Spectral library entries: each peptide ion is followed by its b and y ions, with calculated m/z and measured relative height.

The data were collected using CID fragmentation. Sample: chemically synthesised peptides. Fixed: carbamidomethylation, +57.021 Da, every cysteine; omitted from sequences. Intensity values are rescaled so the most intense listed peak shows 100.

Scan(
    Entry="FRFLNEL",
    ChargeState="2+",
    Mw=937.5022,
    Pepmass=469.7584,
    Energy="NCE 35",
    mz=np.array([807.415, 404.211, 564.329, 396.224, 678.372, 375.187, 635.340, 304.177, 451.245, 261.145, 339.690, 791.441, 488.271]),
    intensity=np.array([100, 81, 58, 54, 47, 35, 34, 32, 29, 12, 8, 5, 3]),
    ion=["b6", "b6²⁺", "b4", "y6²⁺", "b5", "y3", "y5", "b2", "b3", "y2", "b5²⁺", "y6", "y4"]
)

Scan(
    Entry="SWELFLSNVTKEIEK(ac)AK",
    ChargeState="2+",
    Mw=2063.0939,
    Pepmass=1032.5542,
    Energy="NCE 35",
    mz=np.array([1288.711, 988.567, 1401.795, 1201.679, 1548.863, 895.999, 759.425, 887.520, 1676.853, 774.935, 1087.636, 1547.810, 831.477, 989.038, 1076.541, 1434.726, 517.298, 630.382, 388.255, 403.161, 644.859, 701.401, 1846.958, 516.245, 776.398, 663.314, 959.501, 1177.589, 1661.947, 923.983, 977.473, 601.343, 717.867, 863.430, 1305.684, 1917.996, 838.930, 1790.990, 544.322, 653.346]),
    intensity=np.array([100, 61, 55, 41, 36, 28, 24, 22, 22, 21, 19, 19, 17, 17, 16, 16, 15, 15, 14, 13, 12, 10, 9, 8, 8, 7, 6, 5, 5, 4, 4, 3, 3, 3, 3, 3, 2, 2, 1, 1]),
    ion=["y11", "y8", "y12", "y10", "y13", "y15²⁺", "y6", "y7", "b14", "y13²⁺", "y9", "b13", "y14²⁺", "y16²⁺", "b9", "b12", "y4", "y5", "y3", "b3", "y11²⁺", "y12²⁺", "b15", "b4", "b6", "b5", "b16²⁺", "b10", "y14", "b15²⁺", "b8", "y10²⁺", "b12²⁺", "b7", "b11", "b16", "b14²⁺", "y15", "y9²⁺", "b11²⁺"]
)

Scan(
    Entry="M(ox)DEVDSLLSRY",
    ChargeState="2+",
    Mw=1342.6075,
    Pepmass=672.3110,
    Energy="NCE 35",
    mz=np.array([581.774, 425.214, 853.441, 538.298, 738.414, 952.510, 491.181, 392.112, 919.408, 263.070, 606.208, 806.324, 651.382, 338.182, 1081.552, 541.280, 1162.541, 427.224, 693.240, 1006.440, 1196.579]),
    intensity=np.array([100, 50, 48, 42, 26, 25, 23, 22, 21, 16, 15, 13, 11, 10, 9, 4, 4, 3, 3, 3, 1]),
    ion=["b10²⁺", "y3", "y7", "y4", "y6", "y8", "b4", "b3", "b8", "b2", "b5", "b7", "y5", "y2", "y9", "y9²⁺", "b10", "y7²⁺", "b6", "b9", "y10"]
)

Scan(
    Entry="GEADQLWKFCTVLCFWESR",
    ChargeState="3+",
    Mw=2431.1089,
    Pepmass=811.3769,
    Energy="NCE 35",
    mz=np.array([884.372, 997.456, 724.341, 577.273, 1085.990, 1021.469, 718.337, 774.879, 928.452, 391.194, 800.357, 909.926, 966.468, 614.278, 854.895, 1096.524, 499.232, 1197.572, 1123.530, 618.279, 262.151, 1129.506, 442.690, 1030.498, 1088.011, 679.305, 752.839, 1075.521, 1435.667, 668.803, 373.135, 1235.551, 548.766, 599.290, 501.194, 538.264, 1336.599, 1548.752, 816.887, 1357.603, 1504.671]),
    intensity=np.array([100, 81, 48, 42, 35, 31, 28, 26, 24, 23, 23, 22, 20, 18, 15, 15, 13, 13, 12, 11, 10, 10, 9, 9, 9, 8, 7, 7, 7, 6, 5, 5, 4, 4, 3, 3, 3, 3, 2, 2, 1]),
    ion=["y6", "y7", "y5", "y4", "b17²⁺", "b16²⁺", "b12²⁺", "b13²⁺", "b8", "y3", "b7", "y13²⁺", "y14²⁺", "b6", "b14²⁺", "y8", "y7²⁺", "y9", "y17²⁺", "b10²⁺", "y2", "b18²⁺", "y6²⁺", "y15²⁺", "y16²⁺", "y10²⁺", "y11²⁺", "b9", "b12", "b11²⁺", "b4", "b10", "y8²⁺", "y9²⁺", "b5", "b9²⁺", "b11", "b13", "y12²⁺", "y10", "y11"]
)

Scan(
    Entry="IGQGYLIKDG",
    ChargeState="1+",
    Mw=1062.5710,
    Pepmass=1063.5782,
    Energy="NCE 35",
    mz=np.array([988.546, 745.424, 632.340, 873.519, 765.414, 545.329, 519.256, 950.494, 893.473, 432.245, 708.393, 319.161]),
    intensity=np.array([100, 45, 39, 32, 20, 12, 11, 11, 7, 6, 6, 3]),
    ion=["b9", "b7", "b6", "b8", "y7", "y5", "b5", "y9", "y8", "y4", "y6", "y3"]
)

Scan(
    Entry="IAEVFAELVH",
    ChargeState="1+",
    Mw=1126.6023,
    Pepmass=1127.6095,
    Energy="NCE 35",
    mz=np.array([873.472, 760.388, 972.540, 560.308, 715.377, 631.345, 814.446, 568.309, 497.272, 368.229, 943.488, 413.239, 1014.525]),
    intensity=np.array([100, 74, 65, 18, 13, 12, 12, 6, 5, 4, 4, 3, 1]),
    ion=["b8", "b7", "b9", "b5", "y6", "b6", "y7", "y5", "y4", "y3", "y8", "b4", "y9"]
)

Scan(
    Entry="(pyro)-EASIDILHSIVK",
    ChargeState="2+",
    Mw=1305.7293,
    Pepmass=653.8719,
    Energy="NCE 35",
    mz=np.array([696.440, 498.219, 583.356, 924.551, 809.524, 446.297, 1160.631, 861.446, 611.304, 383.193, 562.837, 1061.563, 462.779, 519.321, 246.181, 724.388, 405.266, 948.479, 359.265, 270.108, 348.724, 1037.635]),
    intensity=np.array([100, 89, 86, 72, 52, 43, 42, 33, 30, 22, 22, 16, 15, 12, 11, 10, 9, 9, 5, 3, 2, 1]),
    ion=["y6", "b5", "y5", "y8", "y7", "y4", "b11", "b8", "b6", "b4", "y10²⁺", "b10", "y8²⁺", "y9²⁺", "y2", "b7", "y7²⁺", "b9", "y3", "b3", "y6²⁺", "y9"]
)

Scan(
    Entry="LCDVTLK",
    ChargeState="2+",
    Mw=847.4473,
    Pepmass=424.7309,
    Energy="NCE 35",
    mz=np.array([575.340, 735.371, 274.122, 460.313, 368.189, 389.149, 361.245, 147.113, 260.197, 488.217, 589.265, 702.349]),
    intensity=np.array([100, 48, 27, 10, 9, 7, 6, 4, 3, 2, 2, 2]),
    ion=["y5", "y6", "b2", "y4", "y6²⁺", "b3", "y3", "y1", "y2", "b4", "b5", "b6"]
)

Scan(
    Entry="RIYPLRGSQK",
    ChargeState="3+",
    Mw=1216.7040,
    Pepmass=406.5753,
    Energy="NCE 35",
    mz=np.array([536.307, 472.277, 400.250, 433.256, 147.113, 362.203, 270.192, 474.767, 428.761, 135.600, 265.658, 419.225, 531.309, 393.235, 643.393, 785.463, 288.167, 530.309, 344.709, 575.326, 948.526]),
    intensity=np.array([100, 49, 45, 25, 10, 10, 8, 7, 5, 4, 4, 4, 4, 3, 3, 3, 2, 2, 1, 1, 1]),
    ion=["b9²⁺", "b8²⁺", "b6²⁺", "b3", "y1", "y3", "b2", "y8²⁺", "b7²⁺", "b2²⁺", "b4²⁺", "y4", "y9²⁺", "y7²⁺", "b5", "y7", "y5²⁺", "b4", "y6²⁺", "y5", "y8"]
)